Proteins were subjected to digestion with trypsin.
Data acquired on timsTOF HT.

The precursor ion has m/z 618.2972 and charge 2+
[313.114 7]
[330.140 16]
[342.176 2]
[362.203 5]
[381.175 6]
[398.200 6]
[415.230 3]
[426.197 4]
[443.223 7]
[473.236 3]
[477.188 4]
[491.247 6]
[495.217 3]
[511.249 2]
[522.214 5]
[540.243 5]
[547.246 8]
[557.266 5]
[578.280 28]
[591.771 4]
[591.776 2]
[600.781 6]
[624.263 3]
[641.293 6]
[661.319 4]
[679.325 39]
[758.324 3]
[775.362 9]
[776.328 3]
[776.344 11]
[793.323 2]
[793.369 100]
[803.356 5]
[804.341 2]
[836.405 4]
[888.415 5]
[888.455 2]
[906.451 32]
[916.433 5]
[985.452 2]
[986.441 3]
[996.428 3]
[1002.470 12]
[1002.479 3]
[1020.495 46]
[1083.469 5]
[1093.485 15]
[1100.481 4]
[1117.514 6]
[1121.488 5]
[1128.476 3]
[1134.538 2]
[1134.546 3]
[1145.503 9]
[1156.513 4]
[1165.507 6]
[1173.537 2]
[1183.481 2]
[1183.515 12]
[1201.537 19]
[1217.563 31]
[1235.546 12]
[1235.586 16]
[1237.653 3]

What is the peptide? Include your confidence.
TNNLNTSENTK
Confidence: 99%
Also possible: none

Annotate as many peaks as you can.
| m/z | ion |
|---|---|
| 362.203 | y3+ |
| 491.247 | y4+ |
| 578.280 | y5+ |
| 679.325 | y6+ |
| 793.369 | y7+ |
| 906.451 | y8+ |
| 1020.495 | y9+ |
| 1134.538 | y10+ |
| 330.140 | b3+ |
| 443.223 | b4+ |
| 557.266 | b5+ |
| 473.236 | y4-H2O+ |
| 661.319 | y6-H2O+ |
| 775.362 | y7-H2O+ |
| 776.344 | y7-NH3+ |
| 1002.479 | y9-H2O+ |
| 1117.514 | y10-NH3+ |
| 313.114 | b3-NH3+ |
| 426.197 | b4-NH3+ |
| 540.243 | b5-NH3+ |
| 641.293 | b6-NH3+ |
| 415.230 | a4+ |
| 1235.586 | precursor+ |
| 342.176 | NNL internal |